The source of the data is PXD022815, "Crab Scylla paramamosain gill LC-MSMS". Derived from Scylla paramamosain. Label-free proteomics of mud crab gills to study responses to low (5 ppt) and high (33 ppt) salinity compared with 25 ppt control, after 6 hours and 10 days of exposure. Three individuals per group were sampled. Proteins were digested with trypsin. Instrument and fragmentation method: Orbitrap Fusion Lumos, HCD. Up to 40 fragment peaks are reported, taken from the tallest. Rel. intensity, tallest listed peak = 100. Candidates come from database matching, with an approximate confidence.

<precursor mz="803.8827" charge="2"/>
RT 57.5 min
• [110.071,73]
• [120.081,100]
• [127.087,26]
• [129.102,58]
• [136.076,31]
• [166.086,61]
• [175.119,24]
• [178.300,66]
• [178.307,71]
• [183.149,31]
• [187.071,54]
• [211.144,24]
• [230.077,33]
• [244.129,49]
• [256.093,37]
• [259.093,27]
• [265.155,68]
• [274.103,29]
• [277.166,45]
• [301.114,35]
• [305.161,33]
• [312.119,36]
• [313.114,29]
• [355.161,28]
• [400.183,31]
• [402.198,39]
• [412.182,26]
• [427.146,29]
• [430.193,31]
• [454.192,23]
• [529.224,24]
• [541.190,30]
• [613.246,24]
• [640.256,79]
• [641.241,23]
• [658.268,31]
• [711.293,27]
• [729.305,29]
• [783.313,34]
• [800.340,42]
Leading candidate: EEADNVAAIGESGVVF
Confidence: good
Molecular formula: C69H107N17O27
Intensity explained: 50%
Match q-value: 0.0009
Taxon: Scylla paramamosain
Cleavage: one end was not made by the enzyme
Annotated peaks:
120.081  Imm-F
166.086  y1
244.129  int(SGV)
256.093  int(GES-18)
259.093  b2
265.155  y2
274.103  int(GES)
301.114  int(ADN)
312.119  b3-18
400.183  int(ADNV)
427.146  b4-18
541.190  b5-18
640.256  b6-18
641.241  b6-17
658.268  b6
711.293  b7-18
729.305  b7
783.313  b8-17
800.340  b8